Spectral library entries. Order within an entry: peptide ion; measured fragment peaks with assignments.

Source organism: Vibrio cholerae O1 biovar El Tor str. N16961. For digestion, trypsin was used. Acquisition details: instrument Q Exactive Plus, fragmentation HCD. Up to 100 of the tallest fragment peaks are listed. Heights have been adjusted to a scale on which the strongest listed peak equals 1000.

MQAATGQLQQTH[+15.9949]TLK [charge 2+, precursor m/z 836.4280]
BEGIN PEAKS
260.105 | 1000 b(2)
331.142 | 875 b(3)
1169.620 | 744 y(10)
262.150 | 623
1412.740 | 617 y(13)
1270.669 | 612 y(11)
104.053 | 527 imm(M)
984.545 | 457 y(8)
1341.699 | 368 y(12)
149.073 | 350
743.404 | 342 y(6)
871.464 | 329 y(7)
854.437 | 311 y(7)-NH3
167.019 | 243
703.350 | 230
615.345 | 228 y(5)
448.212 | 215
702.848 | 204
129.102 | 200 y(1)-H2O
243.078 | 192 b(2)-NH3
402.178 | 161 b(4)
175.118 | 154
726.375 | 143 y(6)-NH3
563.244 | 135
101.071 | 134 imm(Q)
204.086 | 131
562.253 | 127
1112.594 | 127 y(9)
514.294 | 126 y(4)
361.241 | 118 y(3)
725.387 | 115 y(6)-H2O
497.266 | 113 y(4)-NH3
147.112 | 110 y(1)
225.097 | 70
447.228 | 68
110.071 | 68 imm(H)
1395.692 | 60 y(13)-NH3
1253.624 | 60 y(11)-NH3
1095.562 | 59 y(9)-NH3
761.892 | 58 y(14)-H2O(2+)
853.451 | 56 y(7)-H2O
355.159 | 56
130.086 | 55 y(1)-NH3
377.178 | 55
287.133 | 54 int(TGQ)
244.128 | 54 int(AAT)
814.846 | 54
136.075 | 52
485.215 | 52 b(5)-H2O
503.220 | 52 b(5)
1152.592 | 52 y(10)-NH3
1394.713 | 50 y(13)-H2O
200.102 | 49 int(QA)
911.430 | 48 b(9)-H2O
1506.541 | 48
271.138 | 48 int(QAA)
1324.683 | 46 y(12)-NH3
667.764 | 46
662.322 | 45
1323.636 | 45
374.184 | 44 a(4)
801.383 | 43 b(8)
385.151 | 42 b(4)-NH3
939.464 | 42
815.365 | 42
542.228 | 42 b(6)-H2O
577.266 | 41
733.347 | 40
670.345 | 39
232.138 | 39
126.054 | 38
138.055 | 37
212.102 | 37
553.887 | 36
521.276 | 36
314.115 | 34 b(3)-NH3
232.112 | 34 a(2)
354.174 | 34
168.064 | 33
END PEAKS
Conf.: 90%

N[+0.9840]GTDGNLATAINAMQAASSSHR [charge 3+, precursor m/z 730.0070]
BEGIN PEAKS
846.467 | 1000
945.535 | 995
715.347 | 826 y(7)
843.406 | 802 y(8)
644.310 | 635 y(6)
171.113 | 604
989.569 | 547
1060.608 | 480
573.271 | 450 y(5)
384.151 | 406
1189.649 | 400
1058.620 | 397
244.092 | 393
974.445 | 366 y(9)
143.118 | 348
1159.500 | 339
229.118 | 337
660.367 | 320
902.538 | 307
1216.692 | 304
458.308 | 298
402.162 | 270
844.397 | 258
988.566 | 258
732.432 | 256
175.119 | 254 y(1)
1045.483 | 245 y(10)
270.181 | 230
758.369 | 216 y(15)(2+)
901.540 | 210
497.232 | 210
759.446 | 203
531.314 | 199
525.157 | 197
300.154 | 194
486.242 | 192 y(4)
399.220 | 190
104.053 | 177 imm(M)
649.428 | 173
201.123 | 172
216.098 | 170
1288.719 | 168
147.113 | 156
228.134 | 155
722.851 | 148 y(14)(2+)
371.120 | 148 b(4)-H2O
301.114 | 147
898.387 | 133 b(10)-H2O
274.102 | 131 b(3)
826.379 | 130 y(8)-NH3
299.171 | 124 int(NLA)
226.118 | 124
226.082 | 123
389.129 | 123 b(4)
173.056 | 121 b(2)
630.386 | 121
543.167 | 117 b(6)-NH3
580.266 | 114 y(11)(2+)
129.102 | 109
228.098 | 109
515.247 | 108
916.396 | 108 b(10)
827.361 | 106
371.188 | 103
656.245 | 102 b(7)-NH3
471.263 | 100
256.092 | 99 b(3)-H2O
101.071 | 98 imm(Q)
1272.613 | 97 y(12)
673.266 | 96
225.159 | 96
136.076 | 89
636.811 | 87 y(12)(2+)
607.785 | 87
1188.655 | 85
845.537 | 83
120.081 | 82
254.149 | 82
469.242 | 80
596.306 | 80
413.695 | 80 y(8)-NH3(2+)
186.087 | 79
210.087 | 77
199.071 | 75
357.140 | 74
130.086 | 74
814.907 | 74 y(16)(2+)
413.201 | 74 y(8)-H2O(2+)
173.092 | 74
246.181 | 73
357.214 | 70 int(LATA)
749.861 | 67 y(15)-NH3(2+)
312.179 | 64 y(2)
371.235 | 64
1029.484 | 64 b(11)
217.081 | 63
672.827 | 63
638.242 | 62
385.142 | 62
428.139 | 62 b(5)-H2O
END PEAKS
Conf.: 99%